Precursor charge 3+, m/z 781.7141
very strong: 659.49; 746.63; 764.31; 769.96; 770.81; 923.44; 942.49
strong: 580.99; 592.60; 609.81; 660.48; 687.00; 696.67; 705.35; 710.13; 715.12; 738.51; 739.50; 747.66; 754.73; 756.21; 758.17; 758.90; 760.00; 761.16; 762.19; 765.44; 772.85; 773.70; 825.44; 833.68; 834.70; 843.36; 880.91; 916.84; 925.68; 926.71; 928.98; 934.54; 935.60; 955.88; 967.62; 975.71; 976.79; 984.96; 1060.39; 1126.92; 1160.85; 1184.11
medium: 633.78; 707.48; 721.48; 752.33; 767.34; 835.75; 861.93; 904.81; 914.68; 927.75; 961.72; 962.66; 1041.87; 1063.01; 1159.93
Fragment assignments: 659.49 [y6]; 746.63 [y7]; 756.21 [b13^2]; 833.68 [y8]; 843.36 [b15^2]; 580.99 [y11^2]; 710.13 [y14^2]; 925.68 [b7]; 592.60 [b5 or b10^2]; 660.48 [y6 13C]; 926.71 [b7 13C]; 984.96 [b18^2]; 934.54 [y9]; 1126.92 [b9]; 1160.85 [y11]
Sequence: LLEHVFWSNGPETSSPSVDNK
Certainty: very high, 99%
Also possible: none
Mods: none
Theoretical neutral mass: 2342.1179 Da
Share of listed intensity explained: 27%
Backbone bonds with an ion: 8 of 20
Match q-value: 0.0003

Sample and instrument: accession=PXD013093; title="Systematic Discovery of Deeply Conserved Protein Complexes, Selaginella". The biological material was derived from Selaginella moellendorffii. The sample: run type: fraction series; material: green tissue; extract: native protein extract, size exclusion chromatography; fraction: SEC fraction 30. The protease here was trypsin. Instrument = Orbitrap Fusion Lumos. Fragment m/z values are accurate only to about 0.5.